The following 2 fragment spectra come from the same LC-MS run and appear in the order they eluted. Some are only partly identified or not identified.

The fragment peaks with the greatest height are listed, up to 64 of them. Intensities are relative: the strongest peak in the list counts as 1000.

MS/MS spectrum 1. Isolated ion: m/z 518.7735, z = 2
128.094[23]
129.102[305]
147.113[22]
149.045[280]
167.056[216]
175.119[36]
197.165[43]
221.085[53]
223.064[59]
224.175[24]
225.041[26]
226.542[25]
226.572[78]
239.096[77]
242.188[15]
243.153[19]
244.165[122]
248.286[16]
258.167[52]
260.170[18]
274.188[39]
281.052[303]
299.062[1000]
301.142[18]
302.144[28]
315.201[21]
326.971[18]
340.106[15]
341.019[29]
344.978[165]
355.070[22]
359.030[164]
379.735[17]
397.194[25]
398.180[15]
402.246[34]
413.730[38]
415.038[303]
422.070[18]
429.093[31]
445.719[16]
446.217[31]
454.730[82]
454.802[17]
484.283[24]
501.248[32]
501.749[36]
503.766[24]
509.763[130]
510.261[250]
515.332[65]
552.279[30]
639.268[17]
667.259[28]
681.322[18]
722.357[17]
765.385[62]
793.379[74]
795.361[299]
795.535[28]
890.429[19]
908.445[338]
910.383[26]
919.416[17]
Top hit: KLNESQAPK with a sodium ion in place of a proton (+21.982 Da); the site is not settled (very likely, 90%)
Protein's organism: Staphylococcus aureus; Measured neutral mass: 1035.532 Da
Ion assignments:
128.094[23] (?)
129.102[305] (y1-H2O)
147.113[22] (y1)
149.045[280] (?)
167.056[216] (?)
175.119[36] (?)
197.165[43] (?)
221.085[53] (?)
223.064[59] (?)
224.175[24] (b2-H2O)
225.041[26] (?)
226.542[25] (?)
226.572[78] (?)
239.096[77] (?)
242.188[15] (b2)
243.153[19] (?)
244.165[122] (y2)
248.286[16] (?)
258.167[52] (?)
260.170[18] (?)
274.188[39] (?)
281.052[303] (?)
299.062[1000] (?)
301.142[18] (?)
302.144[28] (?)
315.201[21] (y3)
326.971[18] (?)
340.106[15] (?)
341.019[29] (?)
344.978[165] (?)
355.070[22] (?)
359.030[164] (?)
379.735[17] (?)
397.194[25] (b7^2)
398.180[15] (y7^2)
402.246[34] (?)
413.730[38] (?)
415.038[303] (?)
422.070[18] (?)
429.093[31] (?)
445.719[16] (b8^2)
446.217[31] (y8-NH3^2)
454.730[82] (y8^2)
454.802[17] (?)
484.283[24] (?)
501.248[32] (?)
501.749[36] (?)
503.766[24] (?)
509.763[130] (prec-H2O^2)
510.261[250] (prec-NH3^2)
515.332[65] (?)
552.279[30] (?)
639.268[17] (?)
667.259[28] (?)
681.322[18] (y6)
722.357[17] (b6)
765.385[62] (a7)
793.379[74] (b7)
795.361[299] (y7)
795.535[28] (?)
890.429[19] (b8)
908.445[338] (y8)
910.383[26] (?)
919.416[17] (?)

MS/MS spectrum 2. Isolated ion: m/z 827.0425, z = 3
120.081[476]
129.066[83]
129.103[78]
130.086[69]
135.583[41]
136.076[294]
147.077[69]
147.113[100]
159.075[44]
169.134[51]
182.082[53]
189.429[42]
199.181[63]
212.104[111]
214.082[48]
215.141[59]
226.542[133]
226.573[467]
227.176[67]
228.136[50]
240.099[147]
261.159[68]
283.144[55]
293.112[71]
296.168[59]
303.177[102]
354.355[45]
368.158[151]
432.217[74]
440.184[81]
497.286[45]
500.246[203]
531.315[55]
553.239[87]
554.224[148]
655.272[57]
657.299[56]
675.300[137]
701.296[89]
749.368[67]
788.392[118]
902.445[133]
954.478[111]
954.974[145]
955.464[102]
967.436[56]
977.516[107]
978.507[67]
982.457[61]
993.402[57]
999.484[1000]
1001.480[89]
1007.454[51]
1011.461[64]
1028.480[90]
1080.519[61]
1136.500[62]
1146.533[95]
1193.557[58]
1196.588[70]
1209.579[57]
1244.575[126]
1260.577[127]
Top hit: EQQN(-17.03)AFYEILNM(+15.99)PNLNEEQR (likely, 65%)
Measured neutral mass: 2478.106 Da
Ion assignments:
120.081[476] (imm. F)
129.066[83] (?)
129.103[78] (?)
130.086[69] (?)
135.583[41] (?)
136.076[294] (imm. Y)
147.077[69] (?)
147.113[100] (?)
159.075[44] (?)
169.134[51] (?)
182.082[53] (?)
189.429[42] (?)
199.181[63] (internal-IL-CO)
212.104[111] (internal-PN)
214.082[48] (?)
215.141[59] (?)
226.542[133] (?)
226.573[467] (?)
227.176[67] (internal-IL)
228.136[50] (internal-LN)
240.099[147] (b2-H2O)
261.159[68] (?)
283.144[55] (?)
293.112[71] (internal-YE)
296.168[59] (?)
303.177[102] (y2)
354.355[45] (?)
368.158[151] (b3-H2O)
432.217[74] (y3)
440.184[81] (internal-FYE)
497.286[45] (?)
500.246[203] (y8^2)
531.315[55] (?)
553.239[87] (?)
554.224[148] (b5)
655.272[57] (?)
657.299[56] (y5-H2O)
675.300[137] (y5)
701.296[89] (b6)
749.368[67] (?)
788.392[118] (y6)
902.445[133] (y7)
954.478[111] (?)
954.974[145] (?)
955.464[102] (?)
967.436[56] (?)
977.516[107] (?)
978.507[67] (?)
982.457[61] (y8-NH3)
993.402[57] (b8)
999.484[1000] (y8)
1001.480[89] (?)
1007.454[51] (?)
1011.461[64] (?)
1028.480[90] (?)
1080.519[61] (?)
1136.500[62] (?)
1146.533[95] (y9)
1193.557[58] (?)
1196.588[70] (?)
1209.579[57] (?)
1244.575[126] (?)
1260.577[127] (y10)

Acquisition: The sample analysed here came from Homo sapiens. The study maps proteins interacting with the chemokine receptor CXCR4 in human breast cancer cell lines by immunoprecipitation–mass spectrometry. CXCR4 pull-downs were done in MDA-MB-231 cells (control, wild-type CXCR4 overexpression, Δ242–248 CXCR4 overexpression) and HCC70 cells (control, wild-type CXCR4 overexpression), each with matched IgG control pull-downs. CXCR4 or IgG immunoprecipitates (25 µg) reduced with TCEP, alkylated with iodoacetamide, trypsin-digested 16 h at 37 °C, C18 desalted. Conditions of this sample: material: breast cancer cells; treatment: IgG control immunoprecipitation. Proteins were proteolysed with trypsin. Fragmentation was carried out by HCD, with Q Exactive HF as the instrument.